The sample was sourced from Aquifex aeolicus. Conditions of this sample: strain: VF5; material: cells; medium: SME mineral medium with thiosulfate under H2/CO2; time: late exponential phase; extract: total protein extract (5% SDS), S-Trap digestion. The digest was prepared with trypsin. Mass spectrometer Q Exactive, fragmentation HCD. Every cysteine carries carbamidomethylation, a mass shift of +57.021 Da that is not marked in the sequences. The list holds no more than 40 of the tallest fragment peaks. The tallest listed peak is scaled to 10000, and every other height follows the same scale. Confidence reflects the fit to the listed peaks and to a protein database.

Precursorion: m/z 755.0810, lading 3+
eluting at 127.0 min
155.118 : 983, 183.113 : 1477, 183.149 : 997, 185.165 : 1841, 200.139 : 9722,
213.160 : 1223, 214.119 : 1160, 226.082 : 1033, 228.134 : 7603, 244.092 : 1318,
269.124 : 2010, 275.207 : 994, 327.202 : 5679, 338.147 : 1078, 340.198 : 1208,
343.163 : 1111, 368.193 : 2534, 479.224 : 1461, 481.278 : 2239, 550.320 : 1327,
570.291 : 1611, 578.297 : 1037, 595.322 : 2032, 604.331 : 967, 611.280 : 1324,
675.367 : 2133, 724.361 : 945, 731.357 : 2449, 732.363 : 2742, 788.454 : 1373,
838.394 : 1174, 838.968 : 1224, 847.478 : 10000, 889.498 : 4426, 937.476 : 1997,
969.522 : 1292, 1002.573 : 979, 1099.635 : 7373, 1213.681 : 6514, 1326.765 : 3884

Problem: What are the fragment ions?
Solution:
275.21: y2
604.33: y5
675.37: y6
788.45: y7
889.50: y8
1002.57: y9
1099.64: y10
550.32: y10^2
1213.68: y11
1326.77: y12
847.48: y16^2
228.13: b2
327.20: b3
570.29: b5
724.36: b7
838.39: b8
937.48: b9
838.97: y16-17^2
200.14: a2
185.17: int. LV-28
213.16: int. LV
214.12: int. VN
226.08: int. NE-18
244.09: int. NE
269.12: int. PGN
343.16: int. VNE
368.19: int. PGNV
481.28: int. PGNVI
595.32: int. PGNVIN

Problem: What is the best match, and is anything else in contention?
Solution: NLVNEPGNVINPITLAEEAKK
Confidence: confident
Lower-ranked matches: none in contention

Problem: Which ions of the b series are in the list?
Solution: b2, b3, b5, b7, b8 and b9.

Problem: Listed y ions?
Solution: y2, y5, y6, y7, y8, y9, y10, y11, y12 and y16.

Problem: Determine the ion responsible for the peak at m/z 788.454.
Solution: The peak at m/z 788.454 is y7: the last 7 residues (LAEEAKK), charge 1+.